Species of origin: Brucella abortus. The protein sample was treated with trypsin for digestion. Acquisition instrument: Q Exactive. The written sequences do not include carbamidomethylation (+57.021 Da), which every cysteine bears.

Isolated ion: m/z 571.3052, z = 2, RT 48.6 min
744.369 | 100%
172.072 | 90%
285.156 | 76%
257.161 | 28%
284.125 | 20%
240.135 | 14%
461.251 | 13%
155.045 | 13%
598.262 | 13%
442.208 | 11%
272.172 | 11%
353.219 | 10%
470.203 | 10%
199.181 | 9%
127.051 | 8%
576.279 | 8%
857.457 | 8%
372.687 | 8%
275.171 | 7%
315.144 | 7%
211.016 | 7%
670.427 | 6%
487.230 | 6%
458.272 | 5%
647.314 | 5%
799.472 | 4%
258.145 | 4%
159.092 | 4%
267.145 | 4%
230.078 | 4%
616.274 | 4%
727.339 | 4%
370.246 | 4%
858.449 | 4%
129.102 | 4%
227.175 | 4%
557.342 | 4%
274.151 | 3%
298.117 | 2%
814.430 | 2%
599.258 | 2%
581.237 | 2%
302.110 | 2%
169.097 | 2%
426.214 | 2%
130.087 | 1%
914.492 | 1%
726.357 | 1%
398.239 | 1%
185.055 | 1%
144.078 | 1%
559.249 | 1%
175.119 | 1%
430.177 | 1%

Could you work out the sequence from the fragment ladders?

The precursor appears at m/z 571.3052 with charge 2+; its neutral mass is 1140.596 Da.

Take water plus a proton (19.018) as the start and read the y series from the C-terminus:
y2 275.171: +256.153 = a gap that fits K + Q (order open)
y3 461.251: +186.080 = W
y4 576.279: +115.028 = D
y5 647.314: +71.035 = A
y6 744.369: +97.055 = P
y7 857.457: +113.088 = L/I
Whole peptide (MH+) minus the last y ion: 284.15 = a gap that fits F + H, or Q + R (order open)

b series, reading in from the N-terminus, initial value a proton (1.007):
b2 172.072: +171.065 = a gap that fits G + N (order open)
b3 285.156: +113.084 = L/I
b4 398.239: +113.083 = L/I

From these steps alone: (171.065 Da)LLPADW(256.153 Da). L stands for leucine or isoleucine, which have the same mass.

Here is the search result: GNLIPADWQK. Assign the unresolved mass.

GN accounts for the 171.065 gap (calc. 171.064).
QK accounts for the 256.153 gap (calc. 256.154).
Calculated mass 1140.593 Da; observed 1140.596 Da.

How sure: 99%
Matched peaks:
  275.171 y_2+
  461.251 y_3+
  576.279 y_4+
  647.314 y_5+
  744.369 y_6+
  372.687 y_6++
  857.457 y_7+
  172.072 b_2+
  285.156 b_3+
  398.239 b_4+
  129.102 y_1-H2O+
  130.087 y_1-NH3+
  258.145 y_2-NH3+
  559.249 y_4-NH3+
  726.357 y_6-H2O+
  727.339 y_6-NH3+
  155.045 b_2-NH3+
  267.145 b_3-H2O+
  144.078 a_2+
  257.161 a_3+
  370.246 a_4+
  169.097 int PA
  199.181 int LI-CO
  227.175 int LI
  284.125 int PAD
  315.144 int WQ
  470.203 int PADW
  598.262 int PADWQ
  159.092 immonium W